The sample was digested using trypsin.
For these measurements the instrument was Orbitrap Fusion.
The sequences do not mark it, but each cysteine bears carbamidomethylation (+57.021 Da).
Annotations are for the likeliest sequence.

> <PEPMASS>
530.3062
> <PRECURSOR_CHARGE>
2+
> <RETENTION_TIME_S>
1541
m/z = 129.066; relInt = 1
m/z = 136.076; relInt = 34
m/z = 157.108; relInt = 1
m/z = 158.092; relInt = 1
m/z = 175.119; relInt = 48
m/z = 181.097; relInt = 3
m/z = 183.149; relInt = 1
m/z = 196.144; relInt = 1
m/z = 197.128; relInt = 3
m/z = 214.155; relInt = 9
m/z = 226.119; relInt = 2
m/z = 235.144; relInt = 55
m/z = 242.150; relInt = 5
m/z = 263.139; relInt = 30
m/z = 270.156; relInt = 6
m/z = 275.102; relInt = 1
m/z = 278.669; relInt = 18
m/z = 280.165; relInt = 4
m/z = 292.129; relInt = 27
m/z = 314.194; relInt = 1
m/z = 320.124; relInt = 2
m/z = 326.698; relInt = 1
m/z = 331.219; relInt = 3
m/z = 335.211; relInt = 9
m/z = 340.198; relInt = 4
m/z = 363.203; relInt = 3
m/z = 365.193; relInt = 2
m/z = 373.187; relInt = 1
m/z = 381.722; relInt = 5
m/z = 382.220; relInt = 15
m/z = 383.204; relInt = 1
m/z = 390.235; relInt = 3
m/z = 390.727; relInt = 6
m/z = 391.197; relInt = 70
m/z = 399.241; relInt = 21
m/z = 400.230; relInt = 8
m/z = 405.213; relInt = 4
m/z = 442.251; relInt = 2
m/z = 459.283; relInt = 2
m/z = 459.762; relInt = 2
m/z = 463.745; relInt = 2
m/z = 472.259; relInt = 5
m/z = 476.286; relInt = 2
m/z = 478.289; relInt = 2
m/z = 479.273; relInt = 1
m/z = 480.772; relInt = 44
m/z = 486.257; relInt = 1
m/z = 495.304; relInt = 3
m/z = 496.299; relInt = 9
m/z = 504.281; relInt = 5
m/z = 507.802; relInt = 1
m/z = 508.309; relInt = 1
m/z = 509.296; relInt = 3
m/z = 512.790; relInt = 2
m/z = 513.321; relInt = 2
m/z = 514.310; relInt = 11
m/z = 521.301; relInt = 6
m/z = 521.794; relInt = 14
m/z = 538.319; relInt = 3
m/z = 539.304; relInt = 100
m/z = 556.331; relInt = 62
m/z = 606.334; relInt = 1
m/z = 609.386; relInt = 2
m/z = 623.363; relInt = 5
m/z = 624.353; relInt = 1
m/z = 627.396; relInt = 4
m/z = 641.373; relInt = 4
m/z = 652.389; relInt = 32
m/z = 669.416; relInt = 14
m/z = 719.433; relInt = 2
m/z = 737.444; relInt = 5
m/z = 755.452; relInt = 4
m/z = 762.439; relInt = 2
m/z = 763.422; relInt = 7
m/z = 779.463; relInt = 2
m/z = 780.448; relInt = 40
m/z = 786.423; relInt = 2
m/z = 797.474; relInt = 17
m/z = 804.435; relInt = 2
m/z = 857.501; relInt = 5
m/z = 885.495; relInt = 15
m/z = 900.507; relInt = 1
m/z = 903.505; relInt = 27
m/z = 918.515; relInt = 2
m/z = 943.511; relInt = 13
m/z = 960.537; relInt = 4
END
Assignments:
* 175.119 = y1 +R
* 331.219 = y2 +R
* 459.283 = y3 +Q
* 556.331 = y4 +P
* 278.669 = y4++
* 669.416 = y5 +I
* 335.211 = y5++
* 797.474 = y6 +Q
* 399.241 = y6++
* 960.537 = y7 +Y
* 480.772 = y7++
* 263.139 = b2 +VY
* 391.197 = b3 +Q
* 504.281 = b4 +I
* 885.495 = b7 +PQR
* 157.108 = y1-H2O
* 158.092 = y1-NH3
* 314.194 = y2-NH3
* 442.251 = y3-NH3
* 538.319 = y4-H2O
* 539.304 = y4-NH3
* 270.156 = y4-NH3++
* 652.389 = y5-NH3
* 326.698 = y5-NH3++
* 780.448 = y6-NH3
* 390.727 = y6-NH3++
* 943.511 = y7-NH3
* 472.259 = y7-NH3++
* 373.187 = b3-H2O
* 235.144 = a2
* 363.203 = a3
* 476.286 = a4
* 857.501 = a7
* 521.301 = precursor-H2O++
* 521.794 = precursor-NH3++
* 214.155 = int. QI-CO
* 226.119 = int. PQ
* 242.150 = int. QI
* 292.129 = int. YQ
* 382.220 = int. PQR
* 405.213 = int. YQI
* 495.304 = int. IPQR
* 136.076 = imm(Y)
Proposed sequence: VYQIPQRR
Confidence: 0.99
PTMs: none; Intensity explained: 83%; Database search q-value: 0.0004; Source protein: Kinesin-like protein KIF1C (KIF1C, O43896); Position in protein: 725-732